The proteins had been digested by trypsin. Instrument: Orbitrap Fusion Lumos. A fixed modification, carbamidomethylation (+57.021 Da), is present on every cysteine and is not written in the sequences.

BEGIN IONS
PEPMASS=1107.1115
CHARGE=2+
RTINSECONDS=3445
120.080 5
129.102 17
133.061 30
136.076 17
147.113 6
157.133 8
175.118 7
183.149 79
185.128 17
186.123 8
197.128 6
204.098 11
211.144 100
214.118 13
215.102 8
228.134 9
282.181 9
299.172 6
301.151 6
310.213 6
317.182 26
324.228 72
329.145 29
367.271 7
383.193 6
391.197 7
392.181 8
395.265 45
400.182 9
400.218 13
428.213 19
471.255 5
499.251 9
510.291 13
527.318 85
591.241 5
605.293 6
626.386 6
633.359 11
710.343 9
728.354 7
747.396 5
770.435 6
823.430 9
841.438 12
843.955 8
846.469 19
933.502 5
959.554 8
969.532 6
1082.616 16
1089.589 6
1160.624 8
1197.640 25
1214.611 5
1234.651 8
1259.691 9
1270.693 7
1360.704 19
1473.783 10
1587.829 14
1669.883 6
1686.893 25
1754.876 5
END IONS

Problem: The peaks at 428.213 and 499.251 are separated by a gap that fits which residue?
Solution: It works out to 71.038, which fits alanine (A) (residue mass 71.037).

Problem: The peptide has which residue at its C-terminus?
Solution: Asparagine [N].

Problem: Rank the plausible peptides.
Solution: {"GGVDVAQTLKLDYINVPILAN": 0.99}

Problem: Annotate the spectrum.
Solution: 133.061 = y1 | 136.076 = imm(Y) | 157.133 = LA-CO internal | 183.149 = PI-CO internal | 185.128 = LA internal | 186.123 = a3 | 197.128 = VP internal | 204.098 = y2 | 211.144 = PI internal | 214.118 = b3 | 215.102 = VD internal | 228.134 = IN internal | 299.172 = y3-H2O | 301.151 = a4 | 310.213 = VPI internal | 317.182 = y3 | 324.228 = PIL internal | 329.145 = b4 | 391.197 = YIN internal | 392.181 = LDY internal | 395.265 = PILA internal | 400.218 = a5 | 428.213 = b5 | 471.255 = a6 | 499.251 = b6 | 510.291 = y5-NH3 | 527.318 = y5 | 626.386 = y6 | 710.343 = b8-H2O | 728.354 = b8 | 823.430 = b9-H2O | 841.438 = b9 | 843.955 = b16^2+ | 969.532 = b10 | 1082.616 = b11 | 1197.640 = b12 | 1360.704 = b13 | 1473.783 = b14 | 1587.829 = b15 | 1669.883 = b16-NH3 | 1686.893 = b16

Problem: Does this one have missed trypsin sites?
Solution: Cleavage was missed after K10, for a total of 1.